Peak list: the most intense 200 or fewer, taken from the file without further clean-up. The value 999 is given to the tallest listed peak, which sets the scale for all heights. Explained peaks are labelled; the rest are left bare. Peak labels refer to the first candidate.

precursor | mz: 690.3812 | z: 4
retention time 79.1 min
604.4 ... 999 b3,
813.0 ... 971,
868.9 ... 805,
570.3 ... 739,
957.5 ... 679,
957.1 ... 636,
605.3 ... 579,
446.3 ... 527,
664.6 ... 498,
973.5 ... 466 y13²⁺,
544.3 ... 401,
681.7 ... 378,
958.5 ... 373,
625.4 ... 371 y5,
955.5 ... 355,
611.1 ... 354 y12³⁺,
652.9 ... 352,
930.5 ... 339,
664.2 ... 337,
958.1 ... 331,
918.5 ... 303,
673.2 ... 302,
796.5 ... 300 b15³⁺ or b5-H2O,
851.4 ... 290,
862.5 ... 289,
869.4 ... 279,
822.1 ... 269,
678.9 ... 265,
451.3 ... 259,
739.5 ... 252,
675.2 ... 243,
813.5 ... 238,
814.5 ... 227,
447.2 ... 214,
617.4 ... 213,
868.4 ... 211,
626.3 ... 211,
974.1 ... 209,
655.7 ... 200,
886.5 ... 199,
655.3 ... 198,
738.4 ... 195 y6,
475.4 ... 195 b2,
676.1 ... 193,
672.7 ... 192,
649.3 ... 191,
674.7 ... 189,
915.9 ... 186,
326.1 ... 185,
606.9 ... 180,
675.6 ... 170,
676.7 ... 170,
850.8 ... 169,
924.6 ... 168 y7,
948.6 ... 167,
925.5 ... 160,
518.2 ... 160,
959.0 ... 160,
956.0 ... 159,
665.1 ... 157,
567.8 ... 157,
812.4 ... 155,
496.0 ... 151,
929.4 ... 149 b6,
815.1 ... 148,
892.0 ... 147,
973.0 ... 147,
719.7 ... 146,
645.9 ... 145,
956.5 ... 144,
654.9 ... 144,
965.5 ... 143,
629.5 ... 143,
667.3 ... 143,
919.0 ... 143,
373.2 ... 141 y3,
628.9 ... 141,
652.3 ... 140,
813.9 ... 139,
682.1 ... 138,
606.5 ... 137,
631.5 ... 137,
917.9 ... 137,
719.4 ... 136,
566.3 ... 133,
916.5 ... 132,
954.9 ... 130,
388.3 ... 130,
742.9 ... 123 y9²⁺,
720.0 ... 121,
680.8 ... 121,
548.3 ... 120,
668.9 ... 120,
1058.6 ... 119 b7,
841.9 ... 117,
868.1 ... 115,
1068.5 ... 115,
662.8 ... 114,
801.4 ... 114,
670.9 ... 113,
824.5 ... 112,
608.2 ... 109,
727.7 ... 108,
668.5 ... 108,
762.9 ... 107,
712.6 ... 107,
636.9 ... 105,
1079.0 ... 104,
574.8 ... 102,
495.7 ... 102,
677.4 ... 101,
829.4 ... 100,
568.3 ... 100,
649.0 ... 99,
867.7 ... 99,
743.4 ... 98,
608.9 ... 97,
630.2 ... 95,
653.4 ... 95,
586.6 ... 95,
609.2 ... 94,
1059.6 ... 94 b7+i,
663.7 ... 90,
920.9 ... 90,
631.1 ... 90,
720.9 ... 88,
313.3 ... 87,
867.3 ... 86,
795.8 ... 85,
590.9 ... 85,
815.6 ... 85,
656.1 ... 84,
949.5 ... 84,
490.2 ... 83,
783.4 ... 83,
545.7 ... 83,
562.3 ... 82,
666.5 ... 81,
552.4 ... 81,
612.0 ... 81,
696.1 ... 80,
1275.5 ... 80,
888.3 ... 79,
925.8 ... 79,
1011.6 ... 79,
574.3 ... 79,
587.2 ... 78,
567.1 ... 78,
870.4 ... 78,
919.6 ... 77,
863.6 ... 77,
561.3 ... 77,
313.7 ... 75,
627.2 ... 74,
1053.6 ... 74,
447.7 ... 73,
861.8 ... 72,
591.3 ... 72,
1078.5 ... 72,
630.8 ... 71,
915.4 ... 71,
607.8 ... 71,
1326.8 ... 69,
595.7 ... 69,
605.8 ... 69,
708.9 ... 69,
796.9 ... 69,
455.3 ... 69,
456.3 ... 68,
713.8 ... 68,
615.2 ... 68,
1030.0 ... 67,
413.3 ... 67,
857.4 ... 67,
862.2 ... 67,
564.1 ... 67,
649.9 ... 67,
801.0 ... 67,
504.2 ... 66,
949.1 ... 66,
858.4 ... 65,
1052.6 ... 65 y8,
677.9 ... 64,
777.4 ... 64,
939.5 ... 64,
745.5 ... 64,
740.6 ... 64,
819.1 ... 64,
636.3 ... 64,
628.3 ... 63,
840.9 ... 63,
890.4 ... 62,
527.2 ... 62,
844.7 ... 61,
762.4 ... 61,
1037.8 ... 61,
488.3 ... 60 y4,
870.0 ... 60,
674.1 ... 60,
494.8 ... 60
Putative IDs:
- [TMTpro]-AVEPLDETDK[TMTpro]QWLHDVVR (confidence 0.99)
Mods: a TMTpro tag on the N-terminus and a TMTpro tag on K10
Theoretical neutral mass: 2757.4947 Da
Precursor error: +0.4 ppm
Matched intensity: 12%
Backbone bonds with an ion: 12 of 17
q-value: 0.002
Measured neutral mass: 2757.496 Da
Termini: one end was not made by the enzyme

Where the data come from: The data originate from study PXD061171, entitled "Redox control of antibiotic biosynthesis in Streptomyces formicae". The sample material stems from Streptomyces formicae. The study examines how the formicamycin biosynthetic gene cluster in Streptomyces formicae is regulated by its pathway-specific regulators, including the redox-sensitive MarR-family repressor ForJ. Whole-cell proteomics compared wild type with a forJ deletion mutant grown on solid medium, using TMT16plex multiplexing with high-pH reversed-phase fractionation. Sample conditions: material: whole-cell biomass; medium: SFM agar; time: 5 days growth. Proteins were proteolysed with trypsin. Setup: Orbitrap Eclipse, CID. MS2 resolution: low (0.5 m/z tolerance).